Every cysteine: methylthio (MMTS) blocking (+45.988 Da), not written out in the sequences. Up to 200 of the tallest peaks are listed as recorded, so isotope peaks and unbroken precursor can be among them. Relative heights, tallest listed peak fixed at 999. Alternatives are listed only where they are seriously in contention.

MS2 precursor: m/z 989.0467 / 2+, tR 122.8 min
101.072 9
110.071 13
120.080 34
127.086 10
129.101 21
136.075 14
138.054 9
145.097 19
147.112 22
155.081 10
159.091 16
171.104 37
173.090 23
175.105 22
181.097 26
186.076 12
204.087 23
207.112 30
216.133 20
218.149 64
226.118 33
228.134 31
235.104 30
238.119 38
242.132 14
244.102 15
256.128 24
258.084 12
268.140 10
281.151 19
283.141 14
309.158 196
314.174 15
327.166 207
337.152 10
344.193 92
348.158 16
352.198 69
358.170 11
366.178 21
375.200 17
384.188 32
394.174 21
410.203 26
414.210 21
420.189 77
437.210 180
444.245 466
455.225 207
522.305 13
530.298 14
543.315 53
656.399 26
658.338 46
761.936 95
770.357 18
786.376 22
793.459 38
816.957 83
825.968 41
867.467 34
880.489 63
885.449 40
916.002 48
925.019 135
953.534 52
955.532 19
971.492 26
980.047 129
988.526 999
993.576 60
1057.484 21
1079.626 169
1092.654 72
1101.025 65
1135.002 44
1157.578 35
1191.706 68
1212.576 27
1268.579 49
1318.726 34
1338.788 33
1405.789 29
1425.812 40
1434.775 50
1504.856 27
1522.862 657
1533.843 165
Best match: AGPTQPSFVVLSHLVPEAK, 99%
PTMs: none
Formula: C91H145N23O26
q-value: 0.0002
Protein's organism: Heligmosomoides polygyrus
Neutral mass: 1976.079 Da
Order not shown by the fragments: P16-E17
Assignments: 101.07 a_2 | 110.07 imm. H | 120.08 imm. F | 127.09 internal-GP-CO | 129.10 y_1-H2O | 147.11 y_1 | 155.08 internal-GP | 218.15 y_2 | 226.12 b_3 | 238.12 internal-GPT-H2O | 256.13 internal-GPT | 309.16 b_4-H2O | 327.17 b_4 | 384.19 internal-GPTQ | 437.21 b_5-H2O | 444.25 y_4 | 455.23 b_5 | 530.30 internal-PSFVV | 543.32 y_5 | 656.40 y_6 | 761.94 y_14^2+ | 786.38 b_8 | 793.46 y_7 | 816.96 y_15-H2O^2+ | 825.97 y_15^2+ | 880.49 y_8 | 885.45 b_9 | 916.00 b_18^2+ | 925.02 y_17^2+ | 953.53 y_18^2+ | 980.05 prec-H2O^2+ | 993.58 y_9 | 1092.65 y_10 | 1191.71 y_11 | 1338.79 y_12 | 1425.81 y_13 | 1434.78 b_14 | 1504.86 y_14-H2O | 1522.86 y_14 | 1533.84 b_15

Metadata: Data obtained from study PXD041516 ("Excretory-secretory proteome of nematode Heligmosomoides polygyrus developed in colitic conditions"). Species: Heligmosomoides polygyrus bakeri. The sample: material: excretory-secretory products; time: L4 stage (6 days post infection). Enzymatic digestion was performed using trypsin. The mass spectrometer was LTQ Orbitrap Elite.